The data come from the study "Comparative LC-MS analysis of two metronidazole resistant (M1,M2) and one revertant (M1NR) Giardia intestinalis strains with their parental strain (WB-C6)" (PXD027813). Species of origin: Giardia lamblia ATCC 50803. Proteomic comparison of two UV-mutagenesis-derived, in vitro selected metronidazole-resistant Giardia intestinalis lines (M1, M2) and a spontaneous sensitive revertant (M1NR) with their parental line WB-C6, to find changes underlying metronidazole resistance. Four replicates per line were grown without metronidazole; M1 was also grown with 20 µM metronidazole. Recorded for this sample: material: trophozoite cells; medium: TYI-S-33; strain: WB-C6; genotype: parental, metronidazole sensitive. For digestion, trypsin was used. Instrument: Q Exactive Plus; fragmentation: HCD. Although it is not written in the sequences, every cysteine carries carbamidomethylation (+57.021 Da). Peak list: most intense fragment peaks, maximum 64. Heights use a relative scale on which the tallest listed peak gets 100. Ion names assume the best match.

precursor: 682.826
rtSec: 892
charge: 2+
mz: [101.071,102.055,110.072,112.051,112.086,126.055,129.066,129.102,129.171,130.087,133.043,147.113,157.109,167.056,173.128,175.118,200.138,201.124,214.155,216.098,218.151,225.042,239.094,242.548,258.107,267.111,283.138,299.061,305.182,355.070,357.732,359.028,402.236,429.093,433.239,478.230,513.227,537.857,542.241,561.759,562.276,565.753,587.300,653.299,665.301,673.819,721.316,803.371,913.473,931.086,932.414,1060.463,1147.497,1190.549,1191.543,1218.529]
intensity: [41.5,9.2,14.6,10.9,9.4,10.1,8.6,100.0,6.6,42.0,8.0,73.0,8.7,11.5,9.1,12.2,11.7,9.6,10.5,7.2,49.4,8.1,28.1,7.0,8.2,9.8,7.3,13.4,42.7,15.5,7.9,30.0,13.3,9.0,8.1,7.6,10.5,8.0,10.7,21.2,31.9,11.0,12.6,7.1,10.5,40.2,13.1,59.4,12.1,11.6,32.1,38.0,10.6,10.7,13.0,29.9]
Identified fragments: 101.071 is Q immonium, 102.055 is E immonium, 112.086 is R-NH3 immonium, 129.102 is y1-H2O, 130.087 is y1-NH3, 147.113 is y1, 200.138 is y2-H2O, 201.124 is y2-NH3, 216.098 is internal-QS, 218.151 is y2, 258.107 is internal-EQ, 305.182 is y3, 433.239 is y4, 562.276 is y5, 565.753 is b10-NH3²⁺, 587.300 is b5, 673.819 is prec-H2O²⁺, 803.371 is b7, 932.414 is b8, 1060.463 is b9, 1147.497 is b10, 1190.549 is y11-H2O, 1191.543 is y11-NH3, 1218.529 is b11
Peptide call: RIMGETDEQSAK (firm)
Mods: none; Calculated monoisotopic mass: 1363.6402 Da; Bonds covered: 6 of 11; Residues whose order the peaks leave open: R1-E5, T6-D7